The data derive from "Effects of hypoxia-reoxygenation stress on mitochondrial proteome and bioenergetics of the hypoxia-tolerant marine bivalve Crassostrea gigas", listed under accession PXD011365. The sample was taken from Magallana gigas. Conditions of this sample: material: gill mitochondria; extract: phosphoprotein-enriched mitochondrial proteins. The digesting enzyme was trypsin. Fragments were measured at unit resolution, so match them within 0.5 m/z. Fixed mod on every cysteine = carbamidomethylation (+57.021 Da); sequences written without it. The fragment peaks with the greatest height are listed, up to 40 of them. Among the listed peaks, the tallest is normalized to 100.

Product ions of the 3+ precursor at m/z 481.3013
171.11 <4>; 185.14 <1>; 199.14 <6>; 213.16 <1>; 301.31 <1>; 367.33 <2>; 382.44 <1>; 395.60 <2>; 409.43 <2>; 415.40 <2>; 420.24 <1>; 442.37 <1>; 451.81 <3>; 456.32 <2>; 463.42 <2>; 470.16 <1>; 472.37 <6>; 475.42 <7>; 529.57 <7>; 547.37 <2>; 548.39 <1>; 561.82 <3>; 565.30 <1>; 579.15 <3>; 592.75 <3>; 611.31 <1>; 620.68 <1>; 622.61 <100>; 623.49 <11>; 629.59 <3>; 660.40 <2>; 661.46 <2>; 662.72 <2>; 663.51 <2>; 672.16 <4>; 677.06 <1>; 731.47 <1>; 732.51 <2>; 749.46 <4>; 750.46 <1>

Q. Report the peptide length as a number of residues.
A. 13 residues.

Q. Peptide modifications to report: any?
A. No, nothing to report.

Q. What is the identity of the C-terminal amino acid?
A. Arginine, symbol R.

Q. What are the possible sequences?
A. VVSVVVQFKPIAR
How sure: 0.99
Next best: none

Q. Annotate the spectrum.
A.
  622.61 y11 2+
  475.42 precursor-H2O 3+
  529.57 y9 2+
  199.14 b2
  672.16 y12 2+
  171.11 a2
  579.15 y10 2+
  456.32 y4

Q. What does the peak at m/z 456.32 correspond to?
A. m/z 456.32 is y4: the last 4 residues (PIAR), charge 1+.